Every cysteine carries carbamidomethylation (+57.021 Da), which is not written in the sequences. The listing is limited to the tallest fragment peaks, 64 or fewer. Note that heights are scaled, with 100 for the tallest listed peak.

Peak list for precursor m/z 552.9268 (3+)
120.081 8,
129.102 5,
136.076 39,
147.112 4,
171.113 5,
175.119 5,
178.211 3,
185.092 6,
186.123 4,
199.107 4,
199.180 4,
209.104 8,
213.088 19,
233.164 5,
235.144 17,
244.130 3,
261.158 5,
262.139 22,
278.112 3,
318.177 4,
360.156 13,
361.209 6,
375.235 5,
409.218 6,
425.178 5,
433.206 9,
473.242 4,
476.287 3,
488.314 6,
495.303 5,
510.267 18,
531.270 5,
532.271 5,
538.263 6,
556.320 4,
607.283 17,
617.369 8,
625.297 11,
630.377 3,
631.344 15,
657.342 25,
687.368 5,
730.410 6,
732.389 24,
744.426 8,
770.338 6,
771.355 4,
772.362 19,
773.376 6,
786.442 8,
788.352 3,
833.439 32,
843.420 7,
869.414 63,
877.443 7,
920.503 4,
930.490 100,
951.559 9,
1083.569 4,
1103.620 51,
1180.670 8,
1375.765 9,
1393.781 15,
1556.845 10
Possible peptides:
1) AHTDISYPDFTAYR, probability 0.99
Modifications: none; Mass error: +0.4 ppm; Share of listed intensity explained: 33%; Measured neutral mass: 1655.759 Da
Identified fragments:
120.081	F immonium
136.076	Y immonium
175.119	y1
209.104	b2
360.156	int(PDF)
409.218	y3
425.178	b4
510.267	y4
538.263	b5
607.283	b6-H2O
625.297	b6
657.342	y5
770.338	b7-H2O
772.362	y6
788.352	b7
869.414	y7

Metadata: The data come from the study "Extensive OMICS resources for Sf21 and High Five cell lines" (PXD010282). Organisms in this study: Spodoptera frugiperda and Trichoplusia ni. Recorded for this sample: strain: High Five; material: cells; extract: tryptic peptides, high pH reversed-phase prefractionated; method: MaxQuant Andromeda peak list, HCD FTMS. The digesting enzyme was trypsin. These are deconvoluted peaks, so an ion of higher charge, the precursor included, can appear at its 1+ m/z.